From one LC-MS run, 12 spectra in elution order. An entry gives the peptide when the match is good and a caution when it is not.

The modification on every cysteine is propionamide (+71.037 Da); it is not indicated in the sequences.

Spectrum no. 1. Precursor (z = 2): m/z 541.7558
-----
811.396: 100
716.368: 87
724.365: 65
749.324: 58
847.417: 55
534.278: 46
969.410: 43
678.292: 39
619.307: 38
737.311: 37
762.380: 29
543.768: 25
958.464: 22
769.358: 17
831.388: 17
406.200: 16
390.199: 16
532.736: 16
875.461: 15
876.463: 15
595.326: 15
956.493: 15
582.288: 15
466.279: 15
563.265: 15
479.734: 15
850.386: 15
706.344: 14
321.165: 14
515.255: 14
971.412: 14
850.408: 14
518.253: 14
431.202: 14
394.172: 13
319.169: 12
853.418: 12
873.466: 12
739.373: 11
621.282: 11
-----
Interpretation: LGYADNQCK
Certainty: 99%
Assigned peaks:
  321.165 y2
  532.736 p-H2O^2
  563.265 y4
  678.292 y5
  749.324 y6
  969.410 y8

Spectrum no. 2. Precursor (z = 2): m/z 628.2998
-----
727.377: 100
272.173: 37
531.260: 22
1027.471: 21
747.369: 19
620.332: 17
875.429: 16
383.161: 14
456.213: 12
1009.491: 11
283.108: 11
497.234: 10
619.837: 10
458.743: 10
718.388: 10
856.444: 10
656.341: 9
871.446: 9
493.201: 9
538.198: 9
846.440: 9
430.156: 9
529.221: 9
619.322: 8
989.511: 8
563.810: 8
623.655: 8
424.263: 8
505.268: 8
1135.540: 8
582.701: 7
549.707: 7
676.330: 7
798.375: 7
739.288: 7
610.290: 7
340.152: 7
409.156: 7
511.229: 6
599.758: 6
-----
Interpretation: EVN(deam)GQPVGSDPR
Certainty: 55%
Assigned peaks:
  272.173 y2
  383.161 b4-H2O
  456.213 y4-H2O
  529.221 b5
  531.260 y5
  727.377 y7
  1009.491 y10-H2O
  1027.471 y10

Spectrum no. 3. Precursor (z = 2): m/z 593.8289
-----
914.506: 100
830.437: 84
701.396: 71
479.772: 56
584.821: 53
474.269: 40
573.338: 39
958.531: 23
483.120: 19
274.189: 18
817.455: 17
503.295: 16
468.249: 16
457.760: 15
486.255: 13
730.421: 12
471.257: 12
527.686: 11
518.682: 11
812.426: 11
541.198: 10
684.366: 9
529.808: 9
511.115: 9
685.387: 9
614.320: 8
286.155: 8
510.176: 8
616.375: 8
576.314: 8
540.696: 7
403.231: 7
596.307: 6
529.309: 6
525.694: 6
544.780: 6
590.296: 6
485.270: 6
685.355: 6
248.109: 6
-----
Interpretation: EVKEQVAEVR
Certainty: 99%
Assigned peaks:
  274.189 y2
  403.231 y3
  468.249 b4-H2O
  471.257 y8-NH3^2
  474.269 y4
  479.772 y8^2
  485.270 int. VKEQ
  486.255 b4
  529.309 y9^2
  573.338 y5
  584.821 p-H2O^2
  596.307 b5-H2O
  614.320 b5
  684.366 y6-NH3
  701.396 y6
  812.426 y7-H2O
  830.437 y7
  958.531 y8

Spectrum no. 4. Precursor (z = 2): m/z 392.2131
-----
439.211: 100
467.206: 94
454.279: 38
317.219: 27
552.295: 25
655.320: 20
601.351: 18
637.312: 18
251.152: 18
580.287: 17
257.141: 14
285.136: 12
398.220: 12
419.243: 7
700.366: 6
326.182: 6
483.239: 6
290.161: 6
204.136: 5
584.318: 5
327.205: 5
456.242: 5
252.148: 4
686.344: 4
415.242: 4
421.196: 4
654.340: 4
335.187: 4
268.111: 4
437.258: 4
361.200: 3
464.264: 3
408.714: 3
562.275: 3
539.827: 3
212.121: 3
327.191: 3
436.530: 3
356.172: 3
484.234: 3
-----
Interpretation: S(-h2o)LM(ox)HLGK
Certainty: 90%
Assigned peaks:
  204.136 y2
  317.219 y3
  437.258 y4-NH3
  439.211 a4
  454.279 y4
  467.206 b4
  552.295 a5
  562.275 b5-H2O
  580.287 b5
  637.312 b6

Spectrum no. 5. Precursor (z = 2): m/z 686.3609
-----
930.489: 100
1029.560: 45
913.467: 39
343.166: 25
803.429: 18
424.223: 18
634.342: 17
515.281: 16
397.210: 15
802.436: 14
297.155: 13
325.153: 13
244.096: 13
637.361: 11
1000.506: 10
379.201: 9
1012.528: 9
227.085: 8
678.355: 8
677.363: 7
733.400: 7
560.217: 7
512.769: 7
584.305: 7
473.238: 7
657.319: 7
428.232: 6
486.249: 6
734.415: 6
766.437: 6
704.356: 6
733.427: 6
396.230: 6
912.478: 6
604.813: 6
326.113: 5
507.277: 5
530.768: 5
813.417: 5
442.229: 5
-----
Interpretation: ENVVQS(-h2o)VTSVAEK
Certainty: 75%
Other contenders: ENVVQSVTS(-h2o)VAEK (5%); ENVVQSVTSVAE(-h2o)K (5%)
Assigned peaks under the best match:
  244.096 b2
  297.155 int. VQS(-h2o)
  325.153 b3-H2O
  343.166 b3
  424.223 b4-H2O
  442.229 b4
  515.281 y10^2
  634.342 y6
  677.363 p-H2O^2
  733.400 y7
  802.436 y8
  912.478 y9-H2O
  913.467 y9-NH3
  930.489 y9
  1012.528 y10-NH3
  1029.560 y10

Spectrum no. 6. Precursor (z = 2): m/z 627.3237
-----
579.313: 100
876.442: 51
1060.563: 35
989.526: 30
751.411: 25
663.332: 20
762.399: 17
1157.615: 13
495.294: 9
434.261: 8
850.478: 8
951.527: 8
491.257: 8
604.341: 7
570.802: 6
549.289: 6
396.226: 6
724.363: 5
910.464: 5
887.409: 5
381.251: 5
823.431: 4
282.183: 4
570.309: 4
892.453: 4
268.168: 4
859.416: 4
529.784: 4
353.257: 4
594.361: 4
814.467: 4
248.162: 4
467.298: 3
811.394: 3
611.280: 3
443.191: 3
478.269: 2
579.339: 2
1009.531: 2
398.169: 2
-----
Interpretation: AGCTVFITGASR
Certainty: 90%
Assigned peaks:
  491.257 y5
  604.341 y6
  751.411 y7
  850.478 y8
  951.527 y9

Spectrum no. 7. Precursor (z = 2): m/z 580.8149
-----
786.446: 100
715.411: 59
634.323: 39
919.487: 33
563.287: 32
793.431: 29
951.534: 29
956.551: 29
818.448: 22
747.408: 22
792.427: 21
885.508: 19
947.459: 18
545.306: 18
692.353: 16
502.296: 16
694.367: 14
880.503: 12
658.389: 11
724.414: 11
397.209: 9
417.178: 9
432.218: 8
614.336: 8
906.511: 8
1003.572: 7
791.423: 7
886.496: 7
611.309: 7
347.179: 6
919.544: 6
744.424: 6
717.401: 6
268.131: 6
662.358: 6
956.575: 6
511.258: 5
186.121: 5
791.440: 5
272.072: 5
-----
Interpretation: GM(ox)AVAGLLADAR
Certainty: 99%
Assigned peaks:
  432.218 y4
  545.306 y5
  658.389 y6
  715.411 y7
  786.446 y8
  885.508 y9
  956.551 y10

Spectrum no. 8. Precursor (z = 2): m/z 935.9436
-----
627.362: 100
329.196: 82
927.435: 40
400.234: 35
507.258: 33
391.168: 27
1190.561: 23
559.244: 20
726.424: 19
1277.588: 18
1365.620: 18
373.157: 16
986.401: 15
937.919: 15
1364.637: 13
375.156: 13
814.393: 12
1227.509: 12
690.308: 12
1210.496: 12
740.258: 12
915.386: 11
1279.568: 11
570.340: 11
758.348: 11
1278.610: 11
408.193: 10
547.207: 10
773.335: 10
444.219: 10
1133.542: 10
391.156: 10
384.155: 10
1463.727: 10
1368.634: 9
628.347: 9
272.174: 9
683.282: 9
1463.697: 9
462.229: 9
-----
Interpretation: R(cit)SYVSSGEM(ox)MVGGLAPGR
Certainty: 60%
Other contenders: R(cit)SYVSSGEMM(ox)VGGLAPGR (25%)
Assigned peaks under the best match:
  329.196 y3
  391.156 b3-NH3
  400.234 y4
  408.193 b3
  507.258 b4
  570.340 y6
  627.362 y7
  726.424 y8
  927.435 p-NH3^2
  1133.542 y11
  1190.561 y12
  1227.509 b11-NH3
  1277.588 y13
  1364.637 y14
  1463.697 y15

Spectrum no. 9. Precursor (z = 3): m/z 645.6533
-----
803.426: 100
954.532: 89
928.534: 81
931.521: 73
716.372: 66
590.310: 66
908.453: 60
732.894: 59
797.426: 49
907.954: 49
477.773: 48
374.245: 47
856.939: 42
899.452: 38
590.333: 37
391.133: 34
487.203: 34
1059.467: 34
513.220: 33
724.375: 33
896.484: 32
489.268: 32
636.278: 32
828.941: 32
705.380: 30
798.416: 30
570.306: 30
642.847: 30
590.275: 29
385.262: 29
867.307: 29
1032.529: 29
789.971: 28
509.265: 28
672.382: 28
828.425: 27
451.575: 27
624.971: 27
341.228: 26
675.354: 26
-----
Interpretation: CSELEEELKNVTN(deam)NLK
Certainty: 75%
Other contenders: CSELEEELKNVTNN(deam)LK (10%)
Assigned peaks under the best match:
  374.245 y3
  391.133 b3
  489.268 y4
  590.310 y5
  642.847 y11-H2O^2
  716.372 y12^2
  803.426 y7
  828.425 y14-H2O^2
  931.521 y8

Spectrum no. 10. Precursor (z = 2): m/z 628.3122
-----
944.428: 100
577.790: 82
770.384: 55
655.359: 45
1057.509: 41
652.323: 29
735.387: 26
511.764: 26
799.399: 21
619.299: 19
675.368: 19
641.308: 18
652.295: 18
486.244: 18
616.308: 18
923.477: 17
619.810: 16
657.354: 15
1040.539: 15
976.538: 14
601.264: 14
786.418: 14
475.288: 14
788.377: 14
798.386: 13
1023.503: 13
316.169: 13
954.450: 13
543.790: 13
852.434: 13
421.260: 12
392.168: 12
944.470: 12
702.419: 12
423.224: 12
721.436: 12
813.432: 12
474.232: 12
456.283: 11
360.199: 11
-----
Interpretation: TPLCDSFVFR
Certainty: 99%
Assigned peaks:
  421.260 y3
  486.244 b4
  577.790 y9^2
  601.264 b5
  619.299 p-H2O^2
  655.359 y5
  770.384 y6
  944.428 y7
  1057.509 y8

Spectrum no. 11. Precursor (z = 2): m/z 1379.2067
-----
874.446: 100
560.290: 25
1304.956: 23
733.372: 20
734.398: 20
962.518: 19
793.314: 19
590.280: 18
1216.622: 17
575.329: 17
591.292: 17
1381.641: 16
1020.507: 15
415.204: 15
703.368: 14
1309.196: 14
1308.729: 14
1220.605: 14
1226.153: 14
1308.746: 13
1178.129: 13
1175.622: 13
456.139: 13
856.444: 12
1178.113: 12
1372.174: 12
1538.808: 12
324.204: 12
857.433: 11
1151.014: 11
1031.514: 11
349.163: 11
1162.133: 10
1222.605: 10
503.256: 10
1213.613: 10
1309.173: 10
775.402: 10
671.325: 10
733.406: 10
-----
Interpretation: AAPYWITAPQN(deam)LVLSPGEDGTLICR
Certainty: 20%
Other contenders: AAPYWITAPQNLVLSPGEDGTLICR isolated at M+1 (10%); AAPYWITAPQ(deam)NLVLSPGEDGTLICR (5%)
Assigned peaks under the best match:
  349.163 y2
  560.290 int. PYWI
  575.329 y4
  733.406 y6
  856.444 b8-H2O
  874.446 b8
  1178.113 y21^2

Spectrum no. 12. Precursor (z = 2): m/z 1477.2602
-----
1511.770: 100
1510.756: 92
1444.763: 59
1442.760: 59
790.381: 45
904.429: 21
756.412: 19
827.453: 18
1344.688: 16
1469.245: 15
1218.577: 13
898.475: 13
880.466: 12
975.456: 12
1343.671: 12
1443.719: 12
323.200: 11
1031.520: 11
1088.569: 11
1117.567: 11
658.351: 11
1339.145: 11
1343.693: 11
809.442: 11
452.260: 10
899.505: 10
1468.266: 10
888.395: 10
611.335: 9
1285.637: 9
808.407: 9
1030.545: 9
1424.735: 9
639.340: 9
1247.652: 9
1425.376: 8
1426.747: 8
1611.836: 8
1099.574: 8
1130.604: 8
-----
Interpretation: EAIETIVAAMSNLVPPVELANPENQFR isolated at M+1
Certainty: 75%
Other contenders: EAIETIVAAMSN(deam)LVPPVELANPENQFR (15%)
Assigned peaks under the best match:
  639.340 b6-H2O
  756.412 b7
  790.381 y6
  809.442 b8-H2O
  827.453 b8
  880.466 b9-H2O
  898.475 b9
  904.429 y7
  975.456 y8
  1088.569 y9
  1343.693 b13
  1344.688 b13 isotope
  1424.735 b14-H2O
  1442.760 b14
  1468.266 p-NH3^2
  1510.756 y13
  1511.770 y13 isotope

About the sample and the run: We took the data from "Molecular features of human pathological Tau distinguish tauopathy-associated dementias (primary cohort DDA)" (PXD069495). organism=Homo sapiens. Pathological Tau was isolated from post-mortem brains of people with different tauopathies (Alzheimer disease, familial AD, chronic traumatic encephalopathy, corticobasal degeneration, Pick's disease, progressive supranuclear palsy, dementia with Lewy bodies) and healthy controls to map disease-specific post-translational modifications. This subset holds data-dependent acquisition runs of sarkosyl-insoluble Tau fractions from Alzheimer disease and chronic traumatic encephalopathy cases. Experimental condition: material: cerebral cortex; clinical group: Alzheimer disease; extract: sarkosyl-insoluble fraction. Proteins were proteolysed with trypsin. Analysis was carried out on timsTOF Pro.